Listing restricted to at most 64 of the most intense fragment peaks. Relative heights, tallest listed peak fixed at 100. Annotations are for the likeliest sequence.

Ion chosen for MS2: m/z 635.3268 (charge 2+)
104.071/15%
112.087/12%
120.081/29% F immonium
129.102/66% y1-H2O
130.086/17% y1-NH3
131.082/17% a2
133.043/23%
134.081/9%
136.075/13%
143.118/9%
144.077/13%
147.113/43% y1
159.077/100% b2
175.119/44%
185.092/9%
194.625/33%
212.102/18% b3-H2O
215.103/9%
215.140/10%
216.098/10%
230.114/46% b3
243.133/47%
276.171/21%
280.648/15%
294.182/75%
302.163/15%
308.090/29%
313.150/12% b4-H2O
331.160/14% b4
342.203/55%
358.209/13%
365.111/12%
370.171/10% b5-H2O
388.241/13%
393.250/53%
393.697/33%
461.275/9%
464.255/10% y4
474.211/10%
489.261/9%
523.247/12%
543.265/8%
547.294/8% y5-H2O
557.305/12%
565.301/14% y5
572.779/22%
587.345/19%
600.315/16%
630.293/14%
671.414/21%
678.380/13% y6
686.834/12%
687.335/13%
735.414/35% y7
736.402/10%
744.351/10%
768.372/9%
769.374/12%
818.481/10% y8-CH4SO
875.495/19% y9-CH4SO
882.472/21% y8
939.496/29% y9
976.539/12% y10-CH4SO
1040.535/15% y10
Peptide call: TGATGFGLTM(+15.99)AVK
Estimated confidence: 0.99
Other candidates: -
Mods: oxidation on M10 | Formula: C55H92N14O18S | Share of listed intensity explained: 41% | Bonds covered: 9 of 12 | Protein: Isoform 3 of Zinc finger CCCH-type antiviral protein 1 (ZC3HAV1, Q7Z2W4-3) | Precursor neutral mass: 1268.639 Da

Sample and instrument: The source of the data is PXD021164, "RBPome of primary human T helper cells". The sample was taken from Homo sapiens. Sample conditions: material: CD4+ T helper cells (TH0 culture); treatment: UV crosslinking; extract: oligo-dT RNA interactome capture eluate, RNase treated. Enzyme: trypsin. Spectra from Q Exactive HF, fragmentation method HCD.